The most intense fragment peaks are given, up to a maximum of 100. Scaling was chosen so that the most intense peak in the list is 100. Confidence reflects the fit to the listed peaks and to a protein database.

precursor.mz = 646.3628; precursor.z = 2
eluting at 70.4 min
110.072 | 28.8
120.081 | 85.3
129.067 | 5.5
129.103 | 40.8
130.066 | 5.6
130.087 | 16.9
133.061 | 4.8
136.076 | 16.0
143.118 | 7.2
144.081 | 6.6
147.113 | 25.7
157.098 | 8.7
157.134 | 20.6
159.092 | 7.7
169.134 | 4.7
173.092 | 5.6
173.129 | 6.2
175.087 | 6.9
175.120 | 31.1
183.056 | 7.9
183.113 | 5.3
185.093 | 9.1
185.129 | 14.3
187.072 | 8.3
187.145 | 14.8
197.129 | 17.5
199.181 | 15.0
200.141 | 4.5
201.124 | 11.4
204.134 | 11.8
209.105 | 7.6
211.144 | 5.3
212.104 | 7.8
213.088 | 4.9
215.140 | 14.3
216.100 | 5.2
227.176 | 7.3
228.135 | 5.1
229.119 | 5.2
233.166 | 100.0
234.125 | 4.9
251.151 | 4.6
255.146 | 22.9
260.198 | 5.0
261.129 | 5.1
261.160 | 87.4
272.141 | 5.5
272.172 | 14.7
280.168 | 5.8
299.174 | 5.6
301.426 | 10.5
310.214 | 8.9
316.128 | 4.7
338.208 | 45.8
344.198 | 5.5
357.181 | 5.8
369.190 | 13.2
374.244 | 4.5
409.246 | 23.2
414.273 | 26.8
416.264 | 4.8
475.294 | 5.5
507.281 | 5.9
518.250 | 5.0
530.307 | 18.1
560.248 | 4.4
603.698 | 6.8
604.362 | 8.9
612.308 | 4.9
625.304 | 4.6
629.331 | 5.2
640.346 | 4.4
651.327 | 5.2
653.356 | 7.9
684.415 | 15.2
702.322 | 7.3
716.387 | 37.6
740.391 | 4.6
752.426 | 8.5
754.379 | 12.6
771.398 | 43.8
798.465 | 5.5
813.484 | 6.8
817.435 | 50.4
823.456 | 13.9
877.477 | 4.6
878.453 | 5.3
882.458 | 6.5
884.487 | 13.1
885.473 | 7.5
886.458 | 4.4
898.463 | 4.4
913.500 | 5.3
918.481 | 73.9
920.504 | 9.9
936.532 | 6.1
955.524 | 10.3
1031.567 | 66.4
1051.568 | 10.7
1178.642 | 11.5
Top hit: IFLTTWNQIR
Estimated confidence: high
PTMs: none
Formula: C61H94N16O15
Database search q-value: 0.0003
Measured neutral mass: 1290.711 Da
Order not fixed by the main ion series: Q8-I9
What each peak is:
mz,ion
120.081,imm F
159.092,imm W
175.120,y1
187.145,internal-LT-28
197.129,internal-LT-18
215.140,internal-LT
233.166,a2
261.160,b2
374.244,b3
416.264,y3
475.294,b4
507.281,y8-18^2
530.307,y4
716.387,y5
817.435,y6
918.481,y7
1031.567,y8
1178.642,y9

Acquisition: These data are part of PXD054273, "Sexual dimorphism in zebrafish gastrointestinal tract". Species of origin: Danio rerio. Sample details: material: gastrointestinal tract. Digest: trypsin. MS/MS on Q Exactive HF, fragmentation by HCD.